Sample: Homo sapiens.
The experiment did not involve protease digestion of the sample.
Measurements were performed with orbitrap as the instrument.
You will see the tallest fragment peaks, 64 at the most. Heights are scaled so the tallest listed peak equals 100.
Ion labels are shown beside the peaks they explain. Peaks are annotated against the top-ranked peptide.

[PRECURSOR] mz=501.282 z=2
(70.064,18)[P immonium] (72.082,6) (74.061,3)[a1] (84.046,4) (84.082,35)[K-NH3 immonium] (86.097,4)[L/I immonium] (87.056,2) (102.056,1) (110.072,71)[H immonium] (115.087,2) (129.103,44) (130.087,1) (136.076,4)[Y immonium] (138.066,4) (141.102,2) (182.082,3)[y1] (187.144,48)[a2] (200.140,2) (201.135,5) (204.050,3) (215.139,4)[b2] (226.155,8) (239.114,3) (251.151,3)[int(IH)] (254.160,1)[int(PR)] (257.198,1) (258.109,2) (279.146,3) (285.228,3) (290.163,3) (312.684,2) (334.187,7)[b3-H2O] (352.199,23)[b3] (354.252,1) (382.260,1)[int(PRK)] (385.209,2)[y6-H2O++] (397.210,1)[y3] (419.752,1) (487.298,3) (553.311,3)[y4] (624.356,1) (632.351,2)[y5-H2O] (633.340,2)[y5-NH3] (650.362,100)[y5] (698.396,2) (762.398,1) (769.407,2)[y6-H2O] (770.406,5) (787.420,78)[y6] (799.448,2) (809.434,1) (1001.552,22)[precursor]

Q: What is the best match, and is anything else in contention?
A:
- TIHPRKSY [0.99]

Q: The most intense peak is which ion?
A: Peak at m/z 650.362, assigned y5: the last 5 residues (PRKSY), charge 1+.

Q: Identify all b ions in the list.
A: b2 and b3.

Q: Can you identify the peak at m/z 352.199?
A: It is b3 at m/z 352.199: the first 3 residues (TIH), charge 1+.